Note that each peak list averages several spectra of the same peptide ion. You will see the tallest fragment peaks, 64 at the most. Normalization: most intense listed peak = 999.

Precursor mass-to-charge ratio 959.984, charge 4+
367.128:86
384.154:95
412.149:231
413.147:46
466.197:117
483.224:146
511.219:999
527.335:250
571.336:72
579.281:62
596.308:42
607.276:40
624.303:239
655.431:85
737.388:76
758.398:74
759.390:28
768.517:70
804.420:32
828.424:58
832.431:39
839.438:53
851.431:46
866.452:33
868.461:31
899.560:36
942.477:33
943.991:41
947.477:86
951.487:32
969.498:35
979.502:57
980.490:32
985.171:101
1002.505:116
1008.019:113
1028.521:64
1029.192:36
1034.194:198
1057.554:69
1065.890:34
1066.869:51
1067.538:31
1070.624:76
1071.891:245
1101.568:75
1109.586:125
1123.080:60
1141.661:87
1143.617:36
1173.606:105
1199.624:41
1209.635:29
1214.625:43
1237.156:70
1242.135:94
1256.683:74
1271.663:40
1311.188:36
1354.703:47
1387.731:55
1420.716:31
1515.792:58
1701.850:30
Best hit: Q[Gln->pyro-Glu]EGNVILFIDELHTMVGAGKADGAMDAGNMLKPALAR
Conf.: near certain, 99%
Molecular formula: C166H270N46O52S3; Monoisotopic mass: 3835.9059 Da; Matched intensity: 78%; Protein: Chaperone protein ClpB (clpB, P63284); Residues: 269-305; Protein's organism: Escherichia coli
Annotation:
367.128:86 n/a
384.154:95 a4
412.149:231 b4
413.147:46 b4 iso1
466.197:117 n/a
483.224:146 a5
511.219:999 b5
527.335:250 y5
571.336:72 y11^2+
579.281:62 n/a
596.308:42 a6
607.276:40 b6-17
624.303:239 b6
655.431:85 y6
737.388:76 b7
758.398:74 y15^2+
759.390:28 n/a
768.517:70 y7
804.420:32 n/a
828.424:58 y25^3+
832.431:39 n/a
839.438:53 n/a
851.431:46 y17^2+
866.452:33 b8-18
868.461:31 n/a
899.560:36 y8
942.477:33 n/a
943.991:41 y19^2+
947.477:86 y28^3+
951.487:32 n/a
969.498:35 n/a
979.502:57 y20^2+
980.490:32 n/a
985.171:101 y29^3+
1002.505:116 n/a
1008.019:113 y21^2+
1028.521:64 n/a
1029.192:36 n/a
1034.194:198 y30^3+
1057.554:69 y22^2+
1065.890:34 n/a
1066.869:51 n/a
1067.538:31 n/a
1070.624:76 y10
1071.891:245 y31^3+
1101.568:75 n/a
1109.586:125 y32^3+
1123.080:60 y23^2+
1141.661:87 y11
1143.617:36 n/a
1173.606:105 y24^2+
1199.624:41 y35^3+
1209.635:29 n/a
1214.625:43 n/a
1237.156:70 n/a
1242.135:94 y25^2+
1256.683:74 y12
1271.663:40 n/a
1311.188:36 n/a
1354.703:47 b12
1387.731:55 y13
1420.716:31 y28^2+
1515.792:58 y15
1701.850:30 y17

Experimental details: Material from Escherichia coli was analysed. Ions fragmented via HCD.